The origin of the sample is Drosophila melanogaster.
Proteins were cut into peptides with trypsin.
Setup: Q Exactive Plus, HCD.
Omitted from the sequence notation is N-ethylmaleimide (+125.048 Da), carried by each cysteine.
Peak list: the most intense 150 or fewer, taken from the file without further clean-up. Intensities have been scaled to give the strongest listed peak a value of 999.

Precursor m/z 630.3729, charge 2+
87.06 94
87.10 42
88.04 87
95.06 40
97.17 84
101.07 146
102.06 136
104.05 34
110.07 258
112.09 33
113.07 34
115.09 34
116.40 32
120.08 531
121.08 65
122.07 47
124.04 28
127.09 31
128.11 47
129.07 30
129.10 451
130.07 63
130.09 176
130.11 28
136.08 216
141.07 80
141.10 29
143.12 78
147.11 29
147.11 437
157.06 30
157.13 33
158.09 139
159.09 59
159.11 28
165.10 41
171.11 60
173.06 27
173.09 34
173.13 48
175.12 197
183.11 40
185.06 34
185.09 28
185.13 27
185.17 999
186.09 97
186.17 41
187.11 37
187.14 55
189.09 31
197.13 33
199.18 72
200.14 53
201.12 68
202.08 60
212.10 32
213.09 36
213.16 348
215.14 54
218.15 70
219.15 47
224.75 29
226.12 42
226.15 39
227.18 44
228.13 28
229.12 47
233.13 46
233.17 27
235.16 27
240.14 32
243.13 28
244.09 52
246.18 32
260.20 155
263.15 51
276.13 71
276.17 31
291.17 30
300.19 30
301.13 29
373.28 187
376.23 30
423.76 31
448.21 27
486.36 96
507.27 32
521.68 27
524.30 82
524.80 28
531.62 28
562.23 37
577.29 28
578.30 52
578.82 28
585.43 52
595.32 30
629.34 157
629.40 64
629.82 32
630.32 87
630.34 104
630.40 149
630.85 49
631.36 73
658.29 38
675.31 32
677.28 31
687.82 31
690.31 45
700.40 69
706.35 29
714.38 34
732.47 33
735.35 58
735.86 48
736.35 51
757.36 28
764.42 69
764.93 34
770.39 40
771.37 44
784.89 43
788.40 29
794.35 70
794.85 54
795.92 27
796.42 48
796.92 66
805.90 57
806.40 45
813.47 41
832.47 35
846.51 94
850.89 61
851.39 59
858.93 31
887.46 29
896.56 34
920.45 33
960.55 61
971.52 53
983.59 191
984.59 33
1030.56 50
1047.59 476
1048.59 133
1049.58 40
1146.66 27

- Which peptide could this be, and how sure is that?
  LVSNNM(ox)VILLK
How sure: 0.99
Could also be: none found

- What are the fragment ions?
  a2+ = 185.17 | y9+ = 1047.59 | y1-H2O+ = 129.10 | y1+ = 147.11 | b2+ = 213.16 | y9-CH4SO+ = 983.59 | y3+ = 373.28 | y1-NH3+ = 130.09 | y2+ = 260.20 | y9+ M+1 = 1048.59 | y4+ = 486.36 | y7+ = 846.51 | immonium N = 87.06 | y9++ = 524.30 | y8+ = 960.55 | y5+ = 585.43 | y9-NH3+ = 1030.56 | a2+ M+1 = 186.17 | b6-NH3+ = 658.29 | immonium M = 104.05 | y8-CH4SO+ = 896.56 | y6+ = 732.47 | y9-CH4SO+ M+1 = 984.59 | b6+ = 675.31 | y7++ = 423.76 | b3+ = 300.19 | b8+ = 887.46 | y9++ M+1 = 524.80 | b7-NH3+ = 757.36 | y1-H2O+ M+1 = 130.11 | y10+ = 1146.66